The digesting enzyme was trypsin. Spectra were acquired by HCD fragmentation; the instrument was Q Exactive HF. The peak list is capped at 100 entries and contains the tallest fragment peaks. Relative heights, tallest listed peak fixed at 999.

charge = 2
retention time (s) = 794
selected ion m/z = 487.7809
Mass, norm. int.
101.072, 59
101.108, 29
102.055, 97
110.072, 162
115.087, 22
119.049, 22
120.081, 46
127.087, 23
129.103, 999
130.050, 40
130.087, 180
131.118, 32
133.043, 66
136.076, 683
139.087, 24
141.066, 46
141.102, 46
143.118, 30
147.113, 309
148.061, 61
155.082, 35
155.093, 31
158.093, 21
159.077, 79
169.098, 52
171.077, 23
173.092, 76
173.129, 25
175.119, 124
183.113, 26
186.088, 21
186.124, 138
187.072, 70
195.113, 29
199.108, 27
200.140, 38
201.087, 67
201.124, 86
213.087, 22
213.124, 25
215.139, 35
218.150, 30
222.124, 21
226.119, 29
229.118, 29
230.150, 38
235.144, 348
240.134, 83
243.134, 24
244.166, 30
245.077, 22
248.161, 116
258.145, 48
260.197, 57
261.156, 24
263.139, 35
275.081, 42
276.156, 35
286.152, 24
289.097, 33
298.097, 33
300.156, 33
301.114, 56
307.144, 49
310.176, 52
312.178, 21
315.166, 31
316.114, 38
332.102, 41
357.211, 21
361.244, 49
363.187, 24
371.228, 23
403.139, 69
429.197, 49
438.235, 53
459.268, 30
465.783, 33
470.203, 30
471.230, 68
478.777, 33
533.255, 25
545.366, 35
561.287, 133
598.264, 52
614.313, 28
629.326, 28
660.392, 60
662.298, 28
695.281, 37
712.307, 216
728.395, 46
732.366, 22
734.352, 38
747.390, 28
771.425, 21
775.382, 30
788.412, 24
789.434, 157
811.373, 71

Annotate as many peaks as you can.
y1 (147.113); y2 (248.161); y3 (361.244); y5 (545.366); y6 (660.392); y7 (789.434); y8 2+ (459.268); b2 (186.124); b3 (315.166); b6 (614.313); y1-H2O (129.103); y1-NH3 (130.087); y2-H2O (230.150); y7-H2O (771.425); b2-NH3 (169.098); prec-H2O 2+ (478.777); K immonium (101.108); E immonium (102.055)

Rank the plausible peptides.
  GKEDALITK 0.99